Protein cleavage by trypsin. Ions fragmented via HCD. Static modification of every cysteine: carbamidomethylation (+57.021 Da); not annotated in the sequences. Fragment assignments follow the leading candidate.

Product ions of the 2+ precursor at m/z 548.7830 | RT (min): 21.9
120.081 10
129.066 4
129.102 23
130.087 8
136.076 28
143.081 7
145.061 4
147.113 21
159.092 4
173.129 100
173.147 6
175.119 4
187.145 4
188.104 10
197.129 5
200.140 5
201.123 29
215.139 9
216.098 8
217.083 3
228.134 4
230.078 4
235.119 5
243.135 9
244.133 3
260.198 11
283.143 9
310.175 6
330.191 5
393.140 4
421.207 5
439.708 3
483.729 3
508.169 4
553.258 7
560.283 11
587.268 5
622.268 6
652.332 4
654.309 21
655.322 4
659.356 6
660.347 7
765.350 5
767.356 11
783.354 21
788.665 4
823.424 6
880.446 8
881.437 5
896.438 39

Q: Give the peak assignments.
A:
* 147.113 = y1 +K
* 310.175 = y2 +Y
* 553.258 = y4 +DQ
* 654.309 = y5 +T
* 783.354 = y6 +E
* 896.438 = y7 +L
* 201.123 = b2 +SI
* 129.102 = y1-18
* 130.087 = y1-17
* 421.207 = y3-17
* 765.350 = y6-18
* 173.129 = a2
* 215.139 = int(LE-28)
* 217.083 = int(TD)
* 243.135 = int(LE)
* 136.076 = immonium Y

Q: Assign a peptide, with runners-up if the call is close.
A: SILETDQYK
Confidence: 99%

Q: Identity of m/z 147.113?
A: m/z 147.113 is identified as y1, representing the last residue (K), charge 1+.

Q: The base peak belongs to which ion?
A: The peak at m/z 173.129 comes from a2, that is, the first 2 residues (SI), charge 1+, minus CO.

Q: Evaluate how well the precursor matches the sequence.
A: Theoretical m/z 548.7797; mass error +6.1 ppm.